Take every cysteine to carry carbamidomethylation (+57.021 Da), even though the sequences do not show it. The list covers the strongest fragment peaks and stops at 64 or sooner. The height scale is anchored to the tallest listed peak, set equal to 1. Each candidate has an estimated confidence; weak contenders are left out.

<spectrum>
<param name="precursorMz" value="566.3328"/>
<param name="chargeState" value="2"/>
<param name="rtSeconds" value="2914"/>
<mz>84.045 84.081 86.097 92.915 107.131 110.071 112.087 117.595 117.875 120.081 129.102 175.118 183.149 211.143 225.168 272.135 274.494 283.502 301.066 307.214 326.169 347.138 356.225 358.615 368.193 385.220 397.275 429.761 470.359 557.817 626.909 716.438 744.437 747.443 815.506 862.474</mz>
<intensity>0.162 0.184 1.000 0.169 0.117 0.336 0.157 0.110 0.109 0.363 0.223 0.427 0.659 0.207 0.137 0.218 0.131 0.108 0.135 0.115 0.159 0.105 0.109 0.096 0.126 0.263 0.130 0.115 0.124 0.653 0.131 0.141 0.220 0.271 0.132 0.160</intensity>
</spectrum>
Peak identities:
* 86.097 = immonium L/I
* 112.087 = immonium R-17
* 120.081 = immonium F
* 175.118 = y1
* 272.135 = y2-17
* 368.193 = b3-17
* 385.220 = b3
* 557.817 = p-17^2
* 716.438 = a6
* 744.437 = b6
* 747.443 = y6
* 862.474 = y7
Best hit: RLDVFLVNR, probability 0.99
Molecular formula: C51H86N16O13
Precursor error: -4.4 ppm
Intensity explained: 50%
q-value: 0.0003
From protein: Pseudouridine synthase (ylyB, A0A0K2G730)
Protein's organism: Nitrospira moscoviensis
Measured neutral mass: 1130.651 Da
Residues whose order the peaks leave open: R1-L2, V4-L6, V7-N8

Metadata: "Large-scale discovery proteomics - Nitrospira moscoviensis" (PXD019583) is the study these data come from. Derived from Nitrospira moscoviensis. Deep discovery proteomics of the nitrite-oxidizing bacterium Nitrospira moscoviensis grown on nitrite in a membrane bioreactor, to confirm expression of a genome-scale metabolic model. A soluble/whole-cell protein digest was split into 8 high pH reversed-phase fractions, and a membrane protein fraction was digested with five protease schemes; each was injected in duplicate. Enzyme used for proteolysis: trypsin. Spectra from Q Exactive.